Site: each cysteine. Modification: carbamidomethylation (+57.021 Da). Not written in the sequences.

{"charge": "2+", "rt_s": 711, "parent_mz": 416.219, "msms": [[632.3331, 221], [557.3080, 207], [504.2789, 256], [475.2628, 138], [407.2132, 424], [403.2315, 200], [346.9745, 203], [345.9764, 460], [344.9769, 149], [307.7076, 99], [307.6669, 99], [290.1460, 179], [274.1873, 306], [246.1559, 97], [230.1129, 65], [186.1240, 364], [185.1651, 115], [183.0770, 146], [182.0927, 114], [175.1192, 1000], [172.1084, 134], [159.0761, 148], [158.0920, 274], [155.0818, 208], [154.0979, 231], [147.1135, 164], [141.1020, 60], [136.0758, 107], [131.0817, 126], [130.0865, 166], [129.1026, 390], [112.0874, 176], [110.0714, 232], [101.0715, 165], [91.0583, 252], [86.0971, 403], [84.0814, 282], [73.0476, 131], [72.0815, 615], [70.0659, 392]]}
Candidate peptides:
* QAGATLDR | 99%
Mods: none
Monoisotopic mass: 830.4246 Da
Bond coverage: 5 of 7
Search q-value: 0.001
Protein: UDP-N-acetylglucosamine--N-acetylmuramyl-(pentapeptide) pyrophosphoryl-undecaprenol N-acetylglucosamine transferase (murG, Q0RNP1)
Organism: Frankia alni
Measured neutral mass: 830.423 Da
Stretches of unproven order: Q1-A2, G3-A4
Ions assigned: Imm-L/I 86.0971, a1 101.0715, Imm-R-NH3 112.0874, y1-NH3 158.0920, a2 172.1084, y1 175.1192, b2-H2O 182.0927, b2-NH3 183.0770, internal GAT 230.1129, y2 290.1460, y6-H2O^2 307.6669, y3 403.2315, p-H2O^2 407.2132, y4 504.2789, y5-H2O 557.3080, y6 632.3331

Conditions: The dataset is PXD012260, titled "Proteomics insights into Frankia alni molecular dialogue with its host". The sample originates from Frankia alni ACN14a. Recorded for this sample: strain: ACN14a. The peptides result from digestion with trypsin. Spectra from Q Exactive.